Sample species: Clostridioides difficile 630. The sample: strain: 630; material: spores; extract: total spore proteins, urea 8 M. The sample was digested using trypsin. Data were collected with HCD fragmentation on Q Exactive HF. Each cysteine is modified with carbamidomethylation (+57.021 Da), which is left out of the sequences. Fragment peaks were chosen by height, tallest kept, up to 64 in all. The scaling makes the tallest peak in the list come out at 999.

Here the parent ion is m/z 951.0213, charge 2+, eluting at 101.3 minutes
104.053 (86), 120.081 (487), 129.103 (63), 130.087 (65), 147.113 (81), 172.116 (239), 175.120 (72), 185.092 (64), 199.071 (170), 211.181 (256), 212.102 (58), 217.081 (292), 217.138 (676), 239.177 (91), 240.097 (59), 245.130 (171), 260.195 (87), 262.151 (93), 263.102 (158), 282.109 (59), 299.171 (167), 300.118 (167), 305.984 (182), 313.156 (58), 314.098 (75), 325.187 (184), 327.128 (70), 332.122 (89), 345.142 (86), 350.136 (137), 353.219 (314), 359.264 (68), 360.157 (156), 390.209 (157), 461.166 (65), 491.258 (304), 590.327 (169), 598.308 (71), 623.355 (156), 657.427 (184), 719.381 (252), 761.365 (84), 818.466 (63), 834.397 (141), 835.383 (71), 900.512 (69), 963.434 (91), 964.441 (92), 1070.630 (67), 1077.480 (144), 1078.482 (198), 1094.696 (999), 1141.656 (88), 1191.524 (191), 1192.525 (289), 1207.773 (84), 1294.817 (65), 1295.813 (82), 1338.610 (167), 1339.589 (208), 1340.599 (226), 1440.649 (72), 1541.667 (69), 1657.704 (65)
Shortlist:
1) FDSEQSLPNLLNALVIK - firm, 99%
PTMs: none | Chemical formula: C86H141N21O27 | Calculated monoisotopic mass: 1900.0306 Da | Mass error: -1.3 ppm | Matched intensity: 32% | Bond coverage: 9 of 16 | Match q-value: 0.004 | Protein match: ATP synthase subunit beta (atpD, Q180W5) | Position in protein: 19-35 | Observed mass: 1900.028 Da
Marked peaks: 147.113 y1, 260.195 y2, 359.264 y3, 657.427 y6, 1094.696 y10, 1207.773 y11, 1294.817 y12, 263.102 b2, 350.136 b3, 129.103 y1-18, 130.087 y1-17, 332.122 b3-18, 461.166 b4-18, 299.171 int LNA, 325.187 int LPN, 327.128 int SEQ-18, 345.142 int SEQ, 120.081 imm F, 1295.813 y12 13C